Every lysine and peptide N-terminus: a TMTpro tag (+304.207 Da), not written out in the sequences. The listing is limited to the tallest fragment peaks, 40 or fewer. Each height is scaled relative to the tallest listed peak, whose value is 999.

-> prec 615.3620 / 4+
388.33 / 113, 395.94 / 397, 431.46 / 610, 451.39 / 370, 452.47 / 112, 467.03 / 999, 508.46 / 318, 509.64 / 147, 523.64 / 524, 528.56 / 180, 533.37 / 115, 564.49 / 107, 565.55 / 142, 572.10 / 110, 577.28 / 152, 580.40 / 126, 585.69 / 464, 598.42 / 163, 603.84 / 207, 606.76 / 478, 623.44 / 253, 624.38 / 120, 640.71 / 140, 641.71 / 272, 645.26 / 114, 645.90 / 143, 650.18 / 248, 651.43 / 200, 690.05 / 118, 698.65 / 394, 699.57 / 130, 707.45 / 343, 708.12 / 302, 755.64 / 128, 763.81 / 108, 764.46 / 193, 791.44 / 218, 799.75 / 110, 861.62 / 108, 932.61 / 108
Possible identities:
  LTSLAAALDENKDGK	99%
Formula: C89[13C]21H187N21[15N]6O34
Theoretical neutral mass: 2457.4260 Da
Intensity explained: 46%
Bonds covered: 9 of 14
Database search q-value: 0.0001
Protein: Mitochondrial proton/calcium exchanger protein (LETM1, O95202)
Location: 668-682
Order not shown by the fragments: L1-A6
What each peak is:
388.33 / 113 <?>, 395.94 / 397 <?>, 431.46 / 610 <?>, 451.39 / 370 <y1>, 452.47 / 112 <y1+i>, 467.03 / 999 <b7^2>, 508.46 / 318 <y2>, 509.64 / 147 <?>, 523.64 / 524 <b8^2>, 528.56 / 180 <y4^2>, 533.37 / 115 <?>, 564.49 / 107 <?>, 565.55 / 142 <?>, 572.10 / 110 <b9-H2O^2>, 577.28 / 152 <?>, 580.40 / 126 <?>, 585.69 / 464 <y5^2>, 598.42 / 163 <?>, 603.84 / 207 <?>, 606.76 / 478 <?>, 623.44 / 253 <y3>, 624.38 / 120 <y3+i>, 640.71 / 140 <?>, 641.71 / 272 <?>, 645.26 / 114 <?>, 645.90 / 143 <?>, 650.18 / 248 <y6^2>, 651.43 / 200 <?>, 690.05 / 118 <?>, 698.65 / 394 <?>, 699.57 / 130 <?>, 707.45 / 343 <y7^2>, 708.12 / 302 <?>, 755.64 / 128 <?>, 763.81 / 108 <?>, 764.46 / 193 <?>, 791.44 / 218 <?>, 799.75 / 110 <y9^2>, 861.62 / 108 <b6>, 932.61 / 108 <b7>

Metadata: Organism(s): Homo sapiens. The sample: strain: HEK293T; material: cultured cells; extract: AHA-labelled newly synthesized proteins, streptavidin enrichment. The proteins underwent trypsin digestion. The spectra come from Orbitrap Fusion Lumos, and fragmentation was by CID. Low-resolution MS/MS; allow 0.5 m/z on fragment masses.